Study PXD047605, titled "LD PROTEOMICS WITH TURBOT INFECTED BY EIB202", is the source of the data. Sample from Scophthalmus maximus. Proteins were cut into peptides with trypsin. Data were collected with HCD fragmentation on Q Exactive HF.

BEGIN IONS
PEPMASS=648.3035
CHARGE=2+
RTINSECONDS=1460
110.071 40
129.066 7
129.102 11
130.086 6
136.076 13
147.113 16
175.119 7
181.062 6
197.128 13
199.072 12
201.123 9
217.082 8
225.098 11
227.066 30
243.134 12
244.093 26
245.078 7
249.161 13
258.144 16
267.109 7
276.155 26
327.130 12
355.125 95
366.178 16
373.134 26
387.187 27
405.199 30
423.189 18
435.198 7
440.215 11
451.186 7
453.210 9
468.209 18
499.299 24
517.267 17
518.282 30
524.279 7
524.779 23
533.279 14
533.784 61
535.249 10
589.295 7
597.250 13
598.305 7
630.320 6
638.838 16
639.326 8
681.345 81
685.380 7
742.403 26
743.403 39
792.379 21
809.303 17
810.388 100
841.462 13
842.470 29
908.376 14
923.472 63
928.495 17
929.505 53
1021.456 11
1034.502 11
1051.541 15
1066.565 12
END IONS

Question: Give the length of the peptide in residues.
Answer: The peptide has 10 residues.

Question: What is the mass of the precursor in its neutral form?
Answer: 1294.592 Da, calculated as (m/z − 1.00728) × 2.

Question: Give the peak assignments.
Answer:
* 147.113 = y1 +K
* 276.155 = y2 +E
* 405.199 = y3 +E
* 518.282 = y4 +I
* 681.345 = y5 +Y
* 810.388 = y6 +E
* 923.472 = y7 +L
* 245.078 = b2 +ED
* 373.134 = b3 +Q
* 129.102 = y1-H2O
* 130.086 = y1-NH3
* 258.144 = y2-H2O
* 387.187 = y3-H2O
* 792.379 = y6-H2O
* 1034.502 = y8-NH3
* 517.267 = y8-H2O++
* 227.066 = b2-H2O
* 355.125 = b3-H2O
* 468.209 = b4-H2O
* 597.250 = b5-H2O
* 217.082 = a2
* 243.134 = LE internal
* 244.093 = DQ internal
* 136.076 = imm. Y

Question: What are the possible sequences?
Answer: EDQLEYIEEK
Confidence in the match: 99%